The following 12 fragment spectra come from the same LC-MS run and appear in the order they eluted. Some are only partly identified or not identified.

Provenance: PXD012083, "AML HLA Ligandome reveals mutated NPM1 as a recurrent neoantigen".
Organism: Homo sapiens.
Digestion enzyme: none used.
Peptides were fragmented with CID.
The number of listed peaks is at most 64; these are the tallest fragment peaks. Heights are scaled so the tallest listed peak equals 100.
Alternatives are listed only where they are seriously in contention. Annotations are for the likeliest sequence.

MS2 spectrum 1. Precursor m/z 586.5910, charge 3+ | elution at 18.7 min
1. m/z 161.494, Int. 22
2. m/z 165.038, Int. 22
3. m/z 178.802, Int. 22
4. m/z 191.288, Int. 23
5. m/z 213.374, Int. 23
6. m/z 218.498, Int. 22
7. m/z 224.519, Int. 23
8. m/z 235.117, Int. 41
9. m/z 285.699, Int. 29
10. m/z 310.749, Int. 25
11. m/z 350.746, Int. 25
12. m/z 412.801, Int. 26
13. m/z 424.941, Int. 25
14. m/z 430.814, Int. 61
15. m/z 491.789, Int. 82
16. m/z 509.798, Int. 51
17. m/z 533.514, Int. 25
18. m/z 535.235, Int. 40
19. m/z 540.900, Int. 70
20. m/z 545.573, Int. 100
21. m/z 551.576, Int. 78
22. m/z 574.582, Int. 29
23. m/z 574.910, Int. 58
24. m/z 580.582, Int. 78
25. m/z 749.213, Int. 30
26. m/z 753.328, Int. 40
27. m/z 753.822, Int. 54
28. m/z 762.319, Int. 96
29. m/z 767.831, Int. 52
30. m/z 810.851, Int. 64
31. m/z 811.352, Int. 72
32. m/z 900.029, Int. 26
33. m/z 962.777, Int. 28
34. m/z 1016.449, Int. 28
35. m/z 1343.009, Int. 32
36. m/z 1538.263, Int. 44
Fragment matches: no assignments
Likeliest peptide: no confident match

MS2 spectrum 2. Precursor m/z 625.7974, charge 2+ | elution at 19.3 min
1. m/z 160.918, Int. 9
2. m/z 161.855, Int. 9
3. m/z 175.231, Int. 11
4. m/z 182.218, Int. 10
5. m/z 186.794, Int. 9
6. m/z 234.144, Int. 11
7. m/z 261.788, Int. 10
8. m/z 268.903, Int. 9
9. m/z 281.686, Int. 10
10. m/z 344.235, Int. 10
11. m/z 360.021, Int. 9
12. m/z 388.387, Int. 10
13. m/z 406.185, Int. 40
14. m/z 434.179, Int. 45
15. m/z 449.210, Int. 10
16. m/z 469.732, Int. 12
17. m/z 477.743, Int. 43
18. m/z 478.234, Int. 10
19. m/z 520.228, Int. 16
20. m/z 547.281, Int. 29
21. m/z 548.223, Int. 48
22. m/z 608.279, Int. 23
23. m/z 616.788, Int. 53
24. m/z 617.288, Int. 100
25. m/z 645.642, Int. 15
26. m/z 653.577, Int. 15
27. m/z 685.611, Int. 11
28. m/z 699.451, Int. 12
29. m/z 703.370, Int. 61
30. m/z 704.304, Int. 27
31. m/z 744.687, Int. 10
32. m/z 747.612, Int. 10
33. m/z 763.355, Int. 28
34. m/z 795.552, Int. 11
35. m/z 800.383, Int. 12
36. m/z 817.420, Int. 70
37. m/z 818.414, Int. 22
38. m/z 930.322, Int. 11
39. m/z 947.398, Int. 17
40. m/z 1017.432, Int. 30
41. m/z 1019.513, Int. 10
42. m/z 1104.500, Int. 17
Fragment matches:
234.144 y2
547.281 y5
703.370 y7
817.420 y8
477.743 y9^2+
434.179 b4
548.223 b5
704.304 b7
1017.432 b10
1104.500 b11
800.383 y8-NH3
406.185 a4
520.228 a5
616.788 prec-H2O^2+
617.288 prec-NH3^2+
Likeliest peptide: [-17.0265]-QNAHNGVNQASK
Conf.: secure
Error: +0.2 ppm; Share of listed intensity explained: 65%; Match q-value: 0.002; Source protein: Suprabasin (SBSN, Q6UWP8); Protein positions: 528-539; Protein's organism: Homo sapiens

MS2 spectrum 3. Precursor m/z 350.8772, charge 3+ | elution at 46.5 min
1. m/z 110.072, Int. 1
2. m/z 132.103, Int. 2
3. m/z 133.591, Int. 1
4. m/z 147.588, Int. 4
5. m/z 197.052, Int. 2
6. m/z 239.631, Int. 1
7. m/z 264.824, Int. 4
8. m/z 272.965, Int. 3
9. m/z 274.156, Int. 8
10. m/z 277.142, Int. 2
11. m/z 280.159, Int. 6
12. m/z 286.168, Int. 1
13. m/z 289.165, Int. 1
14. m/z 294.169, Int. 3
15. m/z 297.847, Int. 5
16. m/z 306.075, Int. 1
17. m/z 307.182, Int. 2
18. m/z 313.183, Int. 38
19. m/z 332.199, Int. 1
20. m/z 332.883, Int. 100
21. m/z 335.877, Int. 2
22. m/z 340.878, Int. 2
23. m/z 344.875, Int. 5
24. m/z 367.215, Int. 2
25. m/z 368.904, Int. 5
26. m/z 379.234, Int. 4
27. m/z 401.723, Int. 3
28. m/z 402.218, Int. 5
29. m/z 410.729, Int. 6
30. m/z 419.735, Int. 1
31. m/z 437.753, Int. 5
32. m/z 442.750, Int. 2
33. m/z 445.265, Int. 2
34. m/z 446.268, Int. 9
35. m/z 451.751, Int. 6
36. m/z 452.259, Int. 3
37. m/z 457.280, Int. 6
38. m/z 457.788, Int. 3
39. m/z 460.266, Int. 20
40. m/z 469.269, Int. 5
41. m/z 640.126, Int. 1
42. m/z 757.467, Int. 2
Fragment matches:
132.103 y1
757.467 y7
379.234 y7^2+
457.280 y8^2+
294.169 b2
147.588 b2^2+
239.631 b4^2+
289.165 b5^2+
367.215 b6^2+
410.729 b7^2+
460.266 b8^2+
277.142 b2-NH3
280.159 b5-H2O^2+
401.723 b7-H2O^2+
402.218 b7-NH3^2+
451.751 b8-NH3^2+
344.875 prec-H2O^3+
110.072 Imm-H
Likeliest peptide: HRPSVRSVL
Conf.: secure
Error: +0.3 ppm; Share of listed intensity explained: 28%; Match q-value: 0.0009

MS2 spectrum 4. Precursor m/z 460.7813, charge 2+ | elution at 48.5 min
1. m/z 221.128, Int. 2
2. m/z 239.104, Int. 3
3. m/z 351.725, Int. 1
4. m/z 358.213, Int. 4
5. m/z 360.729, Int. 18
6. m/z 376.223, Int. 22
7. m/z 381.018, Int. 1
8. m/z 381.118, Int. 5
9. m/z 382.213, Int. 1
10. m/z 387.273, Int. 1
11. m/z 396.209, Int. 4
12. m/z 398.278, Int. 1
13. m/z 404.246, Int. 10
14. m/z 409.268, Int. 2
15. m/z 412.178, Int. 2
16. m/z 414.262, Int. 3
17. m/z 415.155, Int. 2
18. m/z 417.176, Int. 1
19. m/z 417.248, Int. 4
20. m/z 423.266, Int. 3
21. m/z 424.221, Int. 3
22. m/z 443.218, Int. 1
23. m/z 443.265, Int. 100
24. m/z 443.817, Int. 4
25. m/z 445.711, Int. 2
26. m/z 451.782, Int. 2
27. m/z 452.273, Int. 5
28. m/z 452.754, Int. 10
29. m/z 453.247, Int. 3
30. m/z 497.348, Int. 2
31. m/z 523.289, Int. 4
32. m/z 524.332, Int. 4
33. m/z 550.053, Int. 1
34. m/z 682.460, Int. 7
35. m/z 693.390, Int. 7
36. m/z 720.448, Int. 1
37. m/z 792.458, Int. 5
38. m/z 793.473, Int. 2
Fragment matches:
239.104 y2
424.221 y4
523.289 y5
693.390 y7
792.458 y8
398.278 b4
497.348 b5
682.460 b7
423.266 b8^2+
414.262 b8-H2O^2+
451.782 prec-H2O^2+
452.273 prec-NH3^2+
Likeliest peptide: KVGIVGKYG
Conf.: secure
Error: -1.1 ppm; Share of listed intensity explained: 18%; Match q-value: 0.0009; Source protein: Large ribosomal subunit protein eL43 (RPL37A, P61513); Protein positions: 7-15; Protein's organism: Homo sapiens

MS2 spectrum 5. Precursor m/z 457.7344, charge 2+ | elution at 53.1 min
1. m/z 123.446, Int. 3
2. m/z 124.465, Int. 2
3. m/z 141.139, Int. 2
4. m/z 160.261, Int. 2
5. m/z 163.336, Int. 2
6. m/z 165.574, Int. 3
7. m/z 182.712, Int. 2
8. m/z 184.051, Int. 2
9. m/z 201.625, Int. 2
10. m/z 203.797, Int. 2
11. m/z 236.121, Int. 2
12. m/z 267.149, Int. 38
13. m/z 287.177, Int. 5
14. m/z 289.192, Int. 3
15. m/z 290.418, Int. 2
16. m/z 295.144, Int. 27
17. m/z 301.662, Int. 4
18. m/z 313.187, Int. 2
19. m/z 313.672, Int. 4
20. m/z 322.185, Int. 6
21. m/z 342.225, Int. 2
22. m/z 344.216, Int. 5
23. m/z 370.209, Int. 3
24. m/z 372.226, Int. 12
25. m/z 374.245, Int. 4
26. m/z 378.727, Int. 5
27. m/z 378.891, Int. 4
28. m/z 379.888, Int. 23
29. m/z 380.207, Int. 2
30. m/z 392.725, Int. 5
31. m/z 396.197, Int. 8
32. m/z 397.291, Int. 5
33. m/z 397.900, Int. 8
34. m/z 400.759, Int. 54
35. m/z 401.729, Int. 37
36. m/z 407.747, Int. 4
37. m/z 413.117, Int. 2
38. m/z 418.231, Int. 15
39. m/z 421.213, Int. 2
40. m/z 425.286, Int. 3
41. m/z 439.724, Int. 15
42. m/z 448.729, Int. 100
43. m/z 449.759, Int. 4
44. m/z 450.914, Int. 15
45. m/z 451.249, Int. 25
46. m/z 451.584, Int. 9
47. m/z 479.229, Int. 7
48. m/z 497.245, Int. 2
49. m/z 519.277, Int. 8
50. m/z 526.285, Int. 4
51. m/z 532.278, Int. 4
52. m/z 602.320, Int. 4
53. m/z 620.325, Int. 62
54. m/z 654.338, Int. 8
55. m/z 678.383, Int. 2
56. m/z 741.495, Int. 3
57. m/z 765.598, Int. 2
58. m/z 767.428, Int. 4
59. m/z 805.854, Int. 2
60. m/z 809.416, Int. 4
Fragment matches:
418.231 y4
519.277 y5
620.325 y6
295.144 b2
396.197 b3
497.245 b4
809.416 b7
602.320 y6-H2O
301.662 y6-H2O^2+
479.229 b4-H2O
267.149 a2
448.729 prec-H2O^2+
313.187 PSK internal
Likeliest peptide: FFTTPSKS
Conf.: favoured

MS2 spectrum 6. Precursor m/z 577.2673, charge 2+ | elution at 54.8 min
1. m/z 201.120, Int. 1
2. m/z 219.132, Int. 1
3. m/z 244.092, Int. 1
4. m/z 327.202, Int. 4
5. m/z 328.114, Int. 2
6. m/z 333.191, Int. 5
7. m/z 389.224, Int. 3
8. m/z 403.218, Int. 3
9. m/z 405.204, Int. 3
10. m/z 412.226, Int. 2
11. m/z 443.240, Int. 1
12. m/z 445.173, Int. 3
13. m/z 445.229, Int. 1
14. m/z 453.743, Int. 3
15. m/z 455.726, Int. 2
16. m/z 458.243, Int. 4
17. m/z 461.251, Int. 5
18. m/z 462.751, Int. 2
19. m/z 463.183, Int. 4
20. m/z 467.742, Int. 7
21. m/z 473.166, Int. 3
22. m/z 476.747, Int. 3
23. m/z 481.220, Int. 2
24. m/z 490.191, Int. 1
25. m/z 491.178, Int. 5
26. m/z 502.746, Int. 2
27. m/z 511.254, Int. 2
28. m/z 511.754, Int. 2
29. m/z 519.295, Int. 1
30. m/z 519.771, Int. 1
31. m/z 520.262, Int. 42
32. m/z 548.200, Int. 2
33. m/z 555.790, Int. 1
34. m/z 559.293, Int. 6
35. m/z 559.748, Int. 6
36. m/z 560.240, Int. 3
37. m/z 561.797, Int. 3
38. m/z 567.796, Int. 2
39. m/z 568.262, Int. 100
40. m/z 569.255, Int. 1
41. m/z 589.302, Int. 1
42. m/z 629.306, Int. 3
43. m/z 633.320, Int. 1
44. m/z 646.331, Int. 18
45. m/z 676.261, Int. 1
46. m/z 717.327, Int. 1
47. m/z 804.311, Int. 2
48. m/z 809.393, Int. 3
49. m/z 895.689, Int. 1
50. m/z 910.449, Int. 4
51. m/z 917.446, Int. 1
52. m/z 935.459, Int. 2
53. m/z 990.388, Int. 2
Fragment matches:
333.191 y2
461.251 y3
589.302 y4
646.331 y5
809.393 y6
405.204 y6^2+
910.449 y7
455.726 y7^2+
244.092 b2
443.240 y3-H2O
629.306 y5-NH3
328.114 b3-NH3
490.191 b4-H2O
491.178 b4-NH3
548.200 b5-NH3
676.261 b6-NH3
804.311 b7-NH3
990.388 b8-NH3
568.262 prec-H2O^2+
Likeliest peptide: QDTYGQQWK
Conf.: secure
Error: +0.1 ppm; Share of listed intensity explained: 57%; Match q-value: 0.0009; Source protein: Heterogeneous nuclear ribonucleoprotein R (HNRNPR, O43390); Protein positions: 625-633; Protein's organism: Homo sapiens

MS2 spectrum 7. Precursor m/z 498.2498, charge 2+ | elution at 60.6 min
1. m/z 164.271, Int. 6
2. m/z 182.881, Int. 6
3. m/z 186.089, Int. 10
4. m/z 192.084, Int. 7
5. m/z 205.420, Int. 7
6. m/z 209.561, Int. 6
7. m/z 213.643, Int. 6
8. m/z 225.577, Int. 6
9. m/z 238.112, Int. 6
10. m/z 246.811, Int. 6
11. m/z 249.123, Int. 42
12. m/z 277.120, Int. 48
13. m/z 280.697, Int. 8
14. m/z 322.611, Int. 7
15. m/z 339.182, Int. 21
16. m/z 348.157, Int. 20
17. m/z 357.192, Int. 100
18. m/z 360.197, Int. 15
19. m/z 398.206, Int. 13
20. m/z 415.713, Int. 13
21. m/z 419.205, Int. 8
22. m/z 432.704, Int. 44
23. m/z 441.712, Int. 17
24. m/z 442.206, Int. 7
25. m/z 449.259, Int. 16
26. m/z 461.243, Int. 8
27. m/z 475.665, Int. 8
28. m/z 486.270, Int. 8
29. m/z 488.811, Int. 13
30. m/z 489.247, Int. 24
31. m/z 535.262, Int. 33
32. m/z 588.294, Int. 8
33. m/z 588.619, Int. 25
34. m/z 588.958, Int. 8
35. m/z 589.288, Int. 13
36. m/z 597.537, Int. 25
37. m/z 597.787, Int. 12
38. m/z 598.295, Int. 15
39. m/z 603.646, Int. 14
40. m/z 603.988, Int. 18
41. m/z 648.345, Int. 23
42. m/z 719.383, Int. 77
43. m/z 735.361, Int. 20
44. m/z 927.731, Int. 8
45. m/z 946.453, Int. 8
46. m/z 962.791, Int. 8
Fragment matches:
398.206 y3
535.262 y4
648.345 y5
719.383 y6
360.197 y6^2+
277.120 b2
348.157 b3
461.243 b4
598.295 b5
735.361 b6
432.704 b7^2+
415.713 y7-H2O^2+
249.123 a2
489.247 prec-H2O^2+
Likeliest peptide: FEAIHHEL
Conf.: secure
Error: -2.2 ppm; Share of listed intensity explained: 48%; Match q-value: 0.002; Source protein: Disks large homolog 5 (DLG5, Q8TDM6); Protein positions: 376-383; Protein's organism: Homo sapiens

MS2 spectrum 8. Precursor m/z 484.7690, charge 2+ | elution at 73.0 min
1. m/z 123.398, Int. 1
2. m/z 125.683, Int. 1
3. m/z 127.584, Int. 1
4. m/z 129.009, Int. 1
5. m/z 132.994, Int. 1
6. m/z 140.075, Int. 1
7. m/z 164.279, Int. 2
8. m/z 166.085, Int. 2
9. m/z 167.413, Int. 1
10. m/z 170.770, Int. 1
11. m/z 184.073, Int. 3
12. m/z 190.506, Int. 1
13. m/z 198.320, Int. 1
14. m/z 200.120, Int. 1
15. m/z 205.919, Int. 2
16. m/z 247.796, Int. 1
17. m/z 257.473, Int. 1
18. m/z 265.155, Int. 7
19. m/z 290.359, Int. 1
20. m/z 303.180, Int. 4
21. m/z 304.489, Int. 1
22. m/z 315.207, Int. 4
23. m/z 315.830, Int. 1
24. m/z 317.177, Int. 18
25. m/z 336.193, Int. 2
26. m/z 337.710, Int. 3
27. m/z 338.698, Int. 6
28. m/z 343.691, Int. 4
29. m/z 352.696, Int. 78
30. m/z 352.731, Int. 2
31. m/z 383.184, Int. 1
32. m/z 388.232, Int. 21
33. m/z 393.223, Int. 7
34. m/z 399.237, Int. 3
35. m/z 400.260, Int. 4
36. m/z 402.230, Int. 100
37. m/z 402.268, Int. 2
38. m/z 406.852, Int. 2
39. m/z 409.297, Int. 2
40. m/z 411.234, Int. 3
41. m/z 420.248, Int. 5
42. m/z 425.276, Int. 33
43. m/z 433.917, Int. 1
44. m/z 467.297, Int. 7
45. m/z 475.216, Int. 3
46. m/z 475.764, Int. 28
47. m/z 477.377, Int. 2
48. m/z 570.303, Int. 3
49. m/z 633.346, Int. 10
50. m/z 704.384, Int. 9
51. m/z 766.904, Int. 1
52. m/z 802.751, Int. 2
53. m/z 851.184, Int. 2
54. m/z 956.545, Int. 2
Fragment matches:
166.085 y1
265.155 y2
336.193 y3
570.303 y5
420.248 y7^2+
399.237 b3
633.346 b5
317.177 b5^2+
704.384 b6
352.696 b6^2+
402.230 b7^2+
343.691 b6-H2O^2+
393.223 b7-H2O^2+
475.764 prec-H2O^2+
Likeliest peptide: ERIPHAVF
Conf.: secure
Error: -0.5 ppm; Share of listed intensity explained: 67%; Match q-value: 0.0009

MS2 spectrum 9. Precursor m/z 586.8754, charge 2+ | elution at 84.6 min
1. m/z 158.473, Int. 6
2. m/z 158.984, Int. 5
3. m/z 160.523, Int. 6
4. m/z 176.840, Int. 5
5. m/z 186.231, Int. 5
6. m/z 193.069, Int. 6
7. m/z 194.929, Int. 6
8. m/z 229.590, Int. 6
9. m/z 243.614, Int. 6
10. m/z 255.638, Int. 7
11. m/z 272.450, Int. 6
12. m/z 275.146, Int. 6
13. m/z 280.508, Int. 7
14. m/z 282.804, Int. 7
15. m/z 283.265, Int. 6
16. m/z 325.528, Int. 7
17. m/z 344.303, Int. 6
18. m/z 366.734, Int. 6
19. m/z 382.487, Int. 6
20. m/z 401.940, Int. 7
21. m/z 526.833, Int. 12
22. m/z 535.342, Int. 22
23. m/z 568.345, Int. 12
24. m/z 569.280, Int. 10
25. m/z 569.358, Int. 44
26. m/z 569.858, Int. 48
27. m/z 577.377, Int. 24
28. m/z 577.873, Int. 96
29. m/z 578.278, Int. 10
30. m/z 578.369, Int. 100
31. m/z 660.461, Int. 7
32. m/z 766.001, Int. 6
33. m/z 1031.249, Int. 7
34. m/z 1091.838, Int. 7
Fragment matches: no assignments
Likeliest peptide: none found

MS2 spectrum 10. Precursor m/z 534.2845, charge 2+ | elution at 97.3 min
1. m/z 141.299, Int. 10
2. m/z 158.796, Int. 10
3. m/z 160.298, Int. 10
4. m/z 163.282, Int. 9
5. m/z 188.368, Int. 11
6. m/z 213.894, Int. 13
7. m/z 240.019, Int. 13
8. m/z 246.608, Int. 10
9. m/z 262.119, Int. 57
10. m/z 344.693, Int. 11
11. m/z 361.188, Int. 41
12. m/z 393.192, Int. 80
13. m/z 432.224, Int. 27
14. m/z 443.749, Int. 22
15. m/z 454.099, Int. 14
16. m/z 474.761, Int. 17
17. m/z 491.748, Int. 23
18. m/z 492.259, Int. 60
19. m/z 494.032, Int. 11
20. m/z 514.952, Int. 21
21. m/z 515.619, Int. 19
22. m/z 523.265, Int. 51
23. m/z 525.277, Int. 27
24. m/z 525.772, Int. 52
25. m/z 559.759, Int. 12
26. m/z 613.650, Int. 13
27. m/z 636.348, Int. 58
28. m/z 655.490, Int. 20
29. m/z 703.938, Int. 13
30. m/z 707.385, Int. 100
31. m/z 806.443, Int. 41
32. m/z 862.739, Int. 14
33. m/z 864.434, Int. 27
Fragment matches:
523.265 y4
636.348 y5
707.385 y6
262.119 b2
361.188 b3
432.224 b4
443.749 b8^2+
525.277 prec-H2O^2+
525.772 prec-NH3^2+
Likeliest peptide: FNVALNARY
Conf.: secure
Error: -1.4 ppm; Share of listed intensity explained: 48%; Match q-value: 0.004; Source protein: Latent-transforming growth factor beta-binding protein 1 (LTBP1, Q14766); Protein positions: 54-62; Protein's organism: Homo sapiens

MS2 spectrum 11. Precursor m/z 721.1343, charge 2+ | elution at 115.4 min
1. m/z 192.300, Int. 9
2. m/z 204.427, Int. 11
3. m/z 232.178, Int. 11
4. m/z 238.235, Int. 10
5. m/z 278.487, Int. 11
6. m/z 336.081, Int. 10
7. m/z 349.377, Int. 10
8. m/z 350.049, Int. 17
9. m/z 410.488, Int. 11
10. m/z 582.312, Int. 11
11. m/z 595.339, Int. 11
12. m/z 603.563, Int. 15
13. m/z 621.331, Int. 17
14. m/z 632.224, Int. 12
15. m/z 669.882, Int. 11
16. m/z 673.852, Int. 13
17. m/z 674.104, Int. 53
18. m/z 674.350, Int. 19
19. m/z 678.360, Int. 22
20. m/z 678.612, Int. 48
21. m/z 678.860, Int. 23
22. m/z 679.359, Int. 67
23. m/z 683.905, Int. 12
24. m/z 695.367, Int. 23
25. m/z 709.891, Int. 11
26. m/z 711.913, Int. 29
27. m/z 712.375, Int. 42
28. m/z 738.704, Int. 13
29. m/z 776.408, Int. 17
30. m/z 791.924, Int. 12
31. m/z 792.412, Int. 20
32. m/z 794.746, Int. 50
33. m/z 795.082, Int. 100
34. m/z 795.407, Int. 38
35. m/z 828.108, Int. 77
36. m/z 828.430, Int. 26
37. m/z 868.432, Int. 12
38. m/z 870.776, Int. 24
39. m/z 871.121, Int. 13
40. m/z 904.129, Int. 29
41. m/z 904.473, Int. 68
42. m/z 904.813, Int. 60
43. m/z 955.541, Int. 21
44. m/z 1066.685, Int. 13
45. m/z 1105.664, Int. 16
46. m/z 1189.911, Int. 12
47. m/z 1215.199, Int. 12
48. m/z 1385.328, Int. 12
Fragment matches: no assignments
Likeliest peptide: not identified

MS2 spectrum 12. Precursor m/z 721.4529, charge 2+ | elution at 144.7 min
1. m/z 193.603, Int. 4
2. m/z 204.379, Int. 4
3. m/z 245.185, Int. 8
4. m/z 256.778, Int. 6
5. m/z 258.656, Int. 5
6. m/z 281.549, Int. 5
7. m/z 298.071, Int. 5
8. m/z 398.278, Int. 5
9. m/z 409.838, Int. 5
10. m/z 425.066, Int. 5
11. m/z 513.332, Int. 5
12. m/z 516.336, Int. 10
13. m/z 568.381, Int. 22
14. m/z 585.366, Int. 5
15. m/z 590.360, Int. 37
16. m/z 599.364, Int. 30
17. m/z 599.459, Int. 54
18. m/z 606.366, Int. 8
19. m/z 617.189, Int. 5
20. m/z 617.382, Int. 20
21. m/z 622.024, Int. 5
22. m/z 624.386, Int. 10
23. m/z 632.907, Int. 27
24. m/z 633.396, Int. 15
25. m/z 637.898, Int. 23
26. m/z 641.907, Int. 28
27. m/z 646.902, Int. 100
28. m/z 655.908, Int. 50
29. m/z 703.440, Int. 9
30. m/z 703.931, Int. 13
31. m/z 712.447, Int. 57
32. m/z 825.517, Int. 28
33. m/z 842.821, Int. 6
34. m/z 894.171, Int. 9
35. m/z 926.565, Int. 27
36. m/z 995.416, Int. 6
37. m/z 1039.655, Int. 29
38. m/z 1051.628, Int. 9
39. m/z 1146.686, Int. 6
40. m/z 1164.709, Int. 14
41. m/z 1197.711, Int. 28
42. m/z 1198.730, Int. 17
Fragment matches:
245.185 y2
516.336 y5
617.382 y6
398.278 b4
568.381 b6
825.517 b9
926.565 b10
1039.655 b11
1197.711 b13
599.364 b13^2+
655.908 b14^2+
590.360 b13-H2O^2+
646.902 b14-H2O^2+
712.447 prec-H2O^2+
Likeliest peptide: KLGVGIASVTLGTLL
Conf.: secure
Error: -0.2 ppm; Share of listed intensity explained: 59%; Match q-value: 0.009; Source protein: Immunoglobulin G-binding protein A (spa, P38507); Protein positions: 11-25; Protein's organism: Staphylococcus aureus